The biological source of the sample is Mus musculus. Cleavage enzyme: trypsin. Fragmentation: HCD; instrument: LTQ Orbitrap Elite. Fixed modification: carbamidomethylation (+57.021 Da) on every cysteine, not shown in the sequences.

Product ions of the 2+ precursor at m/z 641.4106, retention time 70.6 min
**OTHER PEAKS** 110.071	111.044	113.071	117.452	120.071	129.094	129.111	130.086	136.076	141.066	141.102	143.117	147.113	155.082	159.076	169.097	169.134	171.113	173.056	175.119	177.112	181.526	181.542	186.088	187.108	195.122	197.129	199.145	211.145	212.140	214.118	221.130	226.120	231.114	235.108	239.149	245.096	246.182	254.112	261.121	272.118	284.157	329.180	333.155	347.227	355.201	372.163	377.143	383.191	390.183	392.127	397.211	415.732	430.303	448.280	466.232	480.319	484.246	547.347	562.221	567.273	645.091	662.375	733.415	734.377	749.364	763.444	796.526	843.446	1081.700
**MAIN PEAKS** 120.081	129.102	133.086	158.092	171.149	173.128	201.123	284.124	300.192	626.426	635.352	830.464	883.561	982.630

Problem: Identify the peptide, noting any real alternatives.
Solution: TVVVSGLPVGLLK, probability 99%

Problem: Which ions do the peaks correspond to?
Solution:
201.12,b2
173.13,a2
883.56,y9
626.43,y6
129.10,y1-H2O
300.19,b3
982.63,y10
1081.70,y11
147.11,y1
130.09,y1-NH3
430.30,y4
480.32,int(PVGLL)
355.20,int(SGLP)
796.53,y8

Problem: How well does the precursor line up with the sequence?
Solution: Error -0.1 ppm vs. calculated m/z 641.4107.